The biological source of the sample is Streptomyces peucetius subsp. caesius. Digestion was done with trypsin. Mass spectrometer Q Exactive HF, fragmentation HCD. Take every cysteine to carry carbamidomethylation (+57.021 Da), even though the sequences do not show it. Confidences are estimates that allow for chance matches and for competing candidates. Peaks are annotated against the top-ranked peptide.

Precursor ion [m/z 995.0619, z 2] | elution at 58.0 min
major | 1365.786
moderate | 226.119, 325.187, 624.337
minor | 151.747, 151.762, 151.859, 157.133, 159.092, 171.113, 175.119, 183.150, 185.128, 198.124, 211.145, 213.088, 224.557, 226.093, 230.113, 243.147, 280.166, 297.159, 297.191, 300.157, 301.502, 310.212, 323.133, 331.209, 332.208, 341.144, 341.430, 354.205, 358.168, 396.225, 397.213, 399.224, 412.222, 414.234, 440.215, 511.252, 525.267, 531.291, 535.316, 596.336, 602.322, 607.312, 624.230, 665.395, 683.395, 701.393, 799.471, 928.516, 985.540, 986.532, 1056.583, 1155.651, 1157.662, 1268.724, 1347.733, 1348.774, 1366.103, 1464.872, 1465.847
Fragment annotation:
  1365.786 y14
  226.119 internal PQ
  325.187 internal PQV
  624.337 b6
  1056.583 y11
  525.267 b5
  341.144 internal DPQ
  985.540 y10
  1155.651 y12
  331.209 y3
  1464.872 y15
  440.215 internal DPQV
  300.157 b3
  198.124 internal PQ-CO
  211.145 internal PI
  175.119 y1
  183.150 internal PI-CO
  607.312 b6-NH3
  310.212 internal VPI
  986.532 precursor-NH3 2+
  602.322 y6
  185.128 b2
  701.393 y7
  1268.724 y13
  397.213 b4
  171.113 internal VA
  1348.774 y14-NH3
  596.336 a6
  531.291 y5
  157.133 a2
  928.516 y9
  213.088 internal DP
  683.395 y14 2+
Peptide: ALDPQVPIVAGNIVAAEGVR (99%)
Mods: none
Calculated monoisotopic mass: 1988.1055 Da
Bond coverage: 15 of 19
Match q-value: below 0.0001
Precursor neutral mass: 1988.109 Da